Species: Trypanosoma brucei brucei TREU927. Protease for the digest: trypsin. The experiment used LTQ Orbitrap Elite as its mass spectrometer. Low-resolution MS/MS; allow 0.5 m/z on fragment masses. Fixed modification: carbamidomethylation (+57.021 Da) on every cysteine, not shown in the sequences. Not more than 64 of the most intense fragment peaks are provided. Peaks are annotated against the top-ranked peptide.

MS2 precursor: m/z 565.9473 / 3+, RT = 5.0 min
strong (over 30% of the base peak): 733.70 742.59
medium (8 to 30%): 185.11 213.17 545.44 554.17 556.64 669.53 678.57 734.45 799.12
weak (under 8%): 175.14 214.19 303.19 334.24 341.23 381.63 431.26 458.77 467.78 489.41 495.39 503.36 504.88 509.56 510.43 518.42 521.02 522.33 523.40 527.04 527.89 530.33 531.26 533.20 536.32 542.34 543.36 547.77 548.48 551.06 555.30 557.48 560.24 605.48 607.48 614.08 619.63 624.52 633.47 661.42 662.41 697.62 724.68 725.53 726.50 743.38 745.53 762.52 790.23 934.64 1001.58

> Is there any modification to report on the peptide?
No modification to report.

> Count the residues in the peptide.
Residues: 14.

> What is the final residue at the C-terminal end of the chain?
Arginine, i.e. R.

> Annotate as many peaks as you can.
185.11 (a2); 213.17 (b2); 431.26 (y3); 495.39 (y12³⁺); 518.42 (b9²⁺); 533.20 (y13³⁺); 545.44 (y9²⁺); 614.08 (y10²⁺); 624.52 (b11-H2O²⁺); 633.47 (b11²⁺); 661.42 (y5); 662.41 (y5 isotope); 669.53 (y11-H2O²⁺); 678.57 (y11²⁺); 733.70 (y12-H2O²⁺ or y12-NH3²⁺); 742.59 (y12²⁺); 762.52 (y6); 799.12 (y13²⁺)

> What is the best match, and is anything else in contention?
VLQEHPTETTEQQR
Estimated confidence: secure, 99%
Alternative assignments: none close

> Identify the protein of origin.
Kinteoplast poly(A) polymerase complex 1 subunit (Tb11.01.7510, Q381K1), residues 111 to 124.

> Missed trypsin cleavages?
Missed sites: 0.

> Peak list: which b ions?
b2, b9 and b11.